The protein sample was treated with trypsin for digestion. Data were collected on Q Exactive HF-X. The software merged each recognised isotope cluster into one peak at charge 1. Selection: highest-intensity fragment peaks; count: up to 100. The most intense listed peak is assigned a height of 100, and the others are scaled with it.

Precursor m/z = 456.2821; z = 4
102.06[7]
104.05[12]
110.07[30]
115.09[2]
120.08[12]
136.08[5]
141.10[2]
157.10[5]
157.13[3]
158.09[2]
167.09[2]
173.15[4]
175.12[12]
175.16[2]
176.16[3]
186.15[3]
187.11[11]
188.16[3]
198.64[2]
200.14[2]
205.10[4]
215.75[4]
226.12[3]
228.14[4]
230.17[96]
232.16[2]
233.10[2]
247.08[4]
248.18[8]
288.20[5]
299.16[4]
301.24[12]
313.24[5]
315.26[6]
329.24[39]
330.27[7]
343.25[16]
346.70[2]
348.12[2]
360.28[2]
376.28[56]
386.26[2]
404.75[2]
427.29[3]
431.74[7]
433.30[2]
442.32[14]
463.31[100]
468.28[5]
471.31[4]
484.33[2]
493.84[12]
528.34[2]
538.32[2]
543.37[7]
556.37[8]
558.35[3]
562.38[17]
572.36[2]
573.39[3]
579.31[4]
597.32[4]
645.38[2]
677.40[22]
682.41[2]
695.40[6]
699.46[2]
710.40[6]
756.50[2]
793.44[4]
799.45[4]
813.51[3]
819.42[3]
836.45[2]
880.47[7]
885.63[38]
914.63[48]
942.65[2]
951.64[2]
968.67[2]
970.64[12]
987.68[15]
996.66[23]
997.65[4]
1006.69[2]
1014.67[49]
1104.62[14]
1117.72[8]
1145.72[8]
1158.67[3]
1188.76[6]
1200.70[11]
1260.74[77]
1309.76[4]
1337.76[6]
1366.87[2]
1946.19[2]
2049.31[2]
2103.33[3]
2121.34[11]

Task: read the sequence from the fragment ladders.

The precursor has m/z 456.2821 and charge 4+, which gives a neutral mass of 1821.099 Da.

Series: y; read from: C-terminus; start: water plus a proton (19.018):
y1 376.28: +357.26 = K(+229.16)
y2 463.31: +87.03 = S
y3 562.38: +99.07 = V
y4 677.40: +115.02 = D
Step from the last y ion to MH+: 1144.71 = a gap, not read here

b ions in order from the N-terminus, measured from a proton (1.007):
b1 329.24: +328.23 = V with the terminal +229.16
b2 442.32: +113.08 = L/I
b3 556.37: +114.05 = N
b5 1014.67: +458.30 = a gap that could be K(+229.16) + T
b6 1145.72: +131.05 = M
b7 1260.74: +115.02 = D
What is left from the last b ion to MH+ less water: 543.36 = a gap that could be K(+229.16) + W

These steps get as far as [TMT6plex]-VLN<gap 458.30>MDVSK[TMT6plex], leaving the gaps open. Mass does not tell L from I, so L stands for either.

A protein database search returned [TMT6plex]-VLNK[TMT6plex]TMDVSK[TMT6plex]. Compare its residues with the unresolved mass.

- K[TMT6plex]T: calculated 458.306, observed 458.30
The peptide's calculated mass is 1821.100 Da.

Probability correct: 99%
Assigned peaks: 376.28 y(1)+, 463.31 y(2)+, 232.16 y(2)++, 562.38 y(3)+, 677.40 y(4)+, 329.24 b(1)+, 442.32 b(2)+, 556.37 b(3)+, 1014.67 b(5)+, 1145.72 b(6)+, 1260.74 b(7)+, 996.66 b(5)-H2O+, 997.65 b(5)-NH3+, 301.24 a(1)+, 1117.72 a(6)+, 187.11 VS internal, 200.14 LN-CO internal, 205.10 TM-CO internal, 228.14 LN internal, 233.10 TM internal, 247.08 MD internal, 348.12 TMD internal, 104.05 Imm-M, 230.17 tag ion